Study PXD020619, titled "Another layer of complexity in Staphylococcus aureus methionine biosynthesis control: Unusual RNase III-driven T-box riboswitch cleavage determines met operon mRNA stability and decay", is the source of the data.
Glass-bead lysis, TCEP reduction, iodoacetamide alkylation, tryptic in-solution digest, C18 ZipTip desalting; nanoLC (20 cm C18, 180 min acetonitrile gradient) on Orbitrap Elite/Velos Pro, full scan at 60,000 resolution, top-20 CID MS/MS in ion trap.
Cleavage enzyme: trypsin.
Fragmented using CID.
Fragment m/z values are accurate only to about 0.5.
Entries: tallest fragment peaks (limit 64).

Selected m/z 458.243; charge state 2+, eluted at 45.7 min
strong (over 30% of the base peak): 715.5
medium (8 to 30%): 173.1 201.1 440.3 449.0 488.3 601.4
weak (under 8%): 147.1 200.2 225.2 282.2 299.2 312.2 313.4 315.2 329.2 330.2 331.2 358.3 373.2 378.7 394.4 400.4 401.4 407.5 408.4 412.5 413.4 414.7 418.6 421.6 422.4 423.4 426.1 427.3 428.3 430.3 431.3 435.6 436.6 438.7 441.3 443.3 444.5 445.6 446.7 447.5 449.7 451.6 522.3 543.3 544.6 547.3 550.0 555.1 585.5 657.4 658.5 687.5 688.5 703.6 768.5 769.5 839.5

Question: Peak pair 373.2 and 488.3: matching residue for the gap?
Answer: The peaks are 115.1 apart, matching aspartate (D) with residue mass 115.0.

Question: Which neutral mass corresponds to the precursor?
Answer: 914.471 Da, the result of (m/z minus 1.00728) times 2.

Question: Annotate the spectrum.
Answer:
a2+	173.1
b2+	201.1
b3+	315.2
y6++	358.3
y3+	373.2
a4+	400.4
b4+	428.3
precursor-H2O++	449.0
y4+	488.3
b5+	543.3
y5+	601.4
y6+	715.5
b7+	769.5

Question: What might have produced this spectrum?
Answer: SINIDPEK
Conf.: 99%
Other candidates: -